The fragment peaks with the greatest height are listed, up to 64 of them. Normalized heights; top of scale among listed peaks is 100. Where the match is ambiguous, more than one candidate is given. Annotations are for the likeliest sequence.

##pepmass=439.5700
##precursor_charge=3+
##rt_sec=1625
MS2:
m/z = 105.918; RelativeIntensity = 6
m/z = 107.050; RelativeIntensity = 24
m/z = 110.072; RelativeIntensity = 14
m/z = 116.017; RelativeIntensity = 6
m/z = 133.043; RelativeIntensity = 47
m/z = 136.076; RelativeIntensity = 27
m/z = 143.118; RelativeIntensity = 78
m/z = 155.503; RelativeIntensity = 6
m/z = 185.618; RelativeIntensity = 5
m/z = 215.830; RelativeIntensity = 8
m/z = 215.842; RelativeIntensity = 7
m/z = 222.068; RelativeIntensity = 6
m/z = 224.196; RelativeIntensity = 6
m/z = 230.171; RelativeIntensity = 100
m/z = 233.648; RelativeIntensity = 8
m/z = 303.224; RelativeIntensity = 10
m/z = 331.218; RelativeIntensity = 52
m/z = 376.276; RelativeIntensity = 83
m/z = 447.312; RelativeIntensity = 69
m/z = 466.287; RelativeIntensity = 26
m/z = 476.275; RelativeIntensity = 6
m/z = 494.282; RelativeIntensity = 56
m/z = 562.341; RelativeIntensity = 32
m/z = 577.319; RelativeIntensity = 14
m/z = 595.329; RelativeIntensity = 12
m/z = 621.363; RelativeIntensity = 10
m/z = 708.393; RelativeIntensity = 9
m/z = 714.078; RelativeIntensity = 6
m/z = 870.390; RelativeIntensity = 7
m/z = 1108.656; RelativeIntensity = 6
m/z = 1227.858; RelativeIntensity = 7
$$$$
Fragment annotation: 230.171 (cleaved tag) | 376.276 (y1) | 447.312 (y2) | 494.282 (b2) | 331.218 (b1) | 133.043 (immonium C(cam)) | 562.341 (y3) | 136.076 (immonium Y) | 466.287 (a2) | 577.319 (b3-H2O) | 595.329 (b3) | 303.224 (a1) | 870.390 (b5) | 476.275 (b2-H2O)
Candidates:
- (tmt)-TYTC(cam)DAK(tmt), probability 99%
PTMs: a TMT 6/10/11-plex tag on the N-terminus, carbamidomethylation on C4 and a TMT 6/10/11-plex tag on K7; Chemical formula: C51[13C]8H95N11[15N]2O18S; Explained intensity: 72%; Cleavages seen: 6 of 6; From protein: Titin (Ttn, A2ASS6); Organism: Mus musculus; Stretches of unproven order: none

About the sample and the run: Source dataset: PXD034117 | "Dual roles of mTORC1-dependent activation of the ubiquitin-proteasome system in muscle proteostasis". Organism(s): Mus musculus. Peptides were generated by digestion with trypsin. Mass spectrometer used: Q Exactive HF.